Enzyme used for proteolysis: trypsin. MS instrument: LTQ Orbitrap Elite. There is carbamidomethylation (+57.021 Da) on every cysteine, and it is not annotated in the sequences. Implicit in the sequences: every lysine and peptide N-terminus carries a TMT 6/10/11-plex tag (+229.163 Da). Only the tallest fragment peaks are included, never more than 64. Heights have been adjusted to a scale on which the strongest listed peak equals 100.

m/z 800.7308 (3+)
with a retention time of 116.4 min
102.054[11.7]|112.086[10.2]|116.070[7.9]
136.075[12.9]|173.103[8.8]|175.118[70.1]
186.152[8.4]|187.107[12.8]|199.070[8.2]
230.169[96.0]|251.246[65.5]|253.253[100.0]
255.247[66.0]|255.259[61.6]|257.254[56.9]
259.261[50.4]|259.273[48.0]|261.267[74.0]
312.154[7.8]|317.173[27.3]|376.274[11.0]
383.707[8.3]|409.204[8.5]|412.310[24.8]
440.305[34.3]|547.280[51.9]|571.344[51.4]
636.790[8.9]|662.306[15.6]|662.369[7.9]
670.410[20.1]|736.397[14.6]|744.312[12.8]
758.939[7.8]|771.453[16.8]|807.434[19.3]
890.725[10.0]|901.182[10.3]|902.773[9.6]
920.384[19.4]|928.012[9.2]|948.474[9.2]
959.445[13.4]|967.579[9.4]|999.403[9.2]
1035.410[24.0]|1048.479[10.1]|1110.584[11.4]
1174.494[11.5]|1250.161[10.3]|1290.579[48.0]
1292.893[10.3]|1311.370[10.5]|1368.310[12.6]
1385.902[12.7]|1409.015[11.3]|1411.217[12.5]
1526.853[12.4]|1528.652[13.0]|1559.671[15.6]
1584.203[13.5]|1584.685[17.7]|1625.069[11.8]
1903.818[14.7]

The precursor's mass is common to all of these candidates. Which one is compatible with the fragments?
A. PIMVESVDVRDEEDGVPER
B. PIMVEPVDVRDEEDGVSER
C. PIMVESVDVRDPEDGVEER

B fits best. b and y ions matched to peaks: 4 for A, 9 for B and 4 for C.

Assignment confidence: almost certain
Ion assignments:
- cleaved tag, 230.169
- y1, 175.118
- y5, 547.280
- b3, 571.344
- y11, 1290.579
- b2, 440.305
- a2, 412.310
- y9, 1035.410
- b4, 670.410
- y8, 920.384
- y14-NH3, 1584.685
- y6, 662.306
- imm(E), 102.054
- y10-NH3, 1174.494
- b8, 1110.584
- imm(R-NH3), 112.086
- y11-H2O^2, 636.790
- internal-PVD, 312.154